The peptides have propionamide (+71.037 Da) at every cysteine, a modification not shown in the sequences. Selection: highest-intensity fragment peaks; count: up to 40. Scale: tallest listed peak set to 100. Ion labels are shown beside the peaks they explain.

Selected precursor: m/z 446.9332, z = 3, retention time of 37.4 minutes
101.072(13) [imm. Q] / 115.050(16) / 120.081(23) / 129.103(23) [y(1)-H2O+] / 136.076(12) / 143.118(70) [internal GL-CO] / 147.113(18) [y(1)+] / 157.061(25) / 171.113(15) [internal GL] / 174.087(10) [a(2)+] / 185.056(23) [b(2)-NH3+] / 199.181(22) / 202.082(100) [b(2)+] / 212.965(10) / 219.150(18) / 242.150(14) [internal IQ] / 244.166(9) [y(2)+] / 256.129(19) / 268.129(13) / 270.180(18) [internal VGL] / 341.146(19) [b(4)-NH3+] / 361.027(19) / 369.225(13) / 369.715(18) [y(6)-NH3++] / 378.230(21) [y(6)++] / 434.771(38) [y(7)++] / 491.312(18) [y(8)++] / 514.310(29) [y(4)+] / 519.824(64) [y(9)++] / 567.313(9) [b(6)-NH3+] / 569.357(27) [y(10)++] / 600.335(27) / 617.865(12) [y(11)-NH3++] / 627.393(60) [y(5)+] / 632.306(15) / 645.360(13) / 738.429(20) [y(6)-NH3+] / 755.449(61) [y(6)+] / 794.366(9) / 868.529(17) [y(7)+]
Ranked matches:
  SNVGLIQLNRPK (0.99)
Mods: none | Elemental formula: C58H103N19O17 | Share of listed intensity explained: 74% | Backbone bonds with an ion: 9 of 11 | Measured neutral mass: 1337.778 Da | Stretches of unproven order: S1-N2, N9-R10

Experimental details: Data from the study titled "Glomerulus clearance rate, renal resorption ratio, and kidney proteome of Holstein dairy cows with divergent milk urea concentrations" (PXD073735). The analysed material came from Bos taurus. Recorded for this sample: strain: German Holstein; material: kidney cortex and medulla; medium: total mixed ration, 15% crude protein. Digested with trypsin. The mass spectrometer used for acquisition was Q Exactive HF.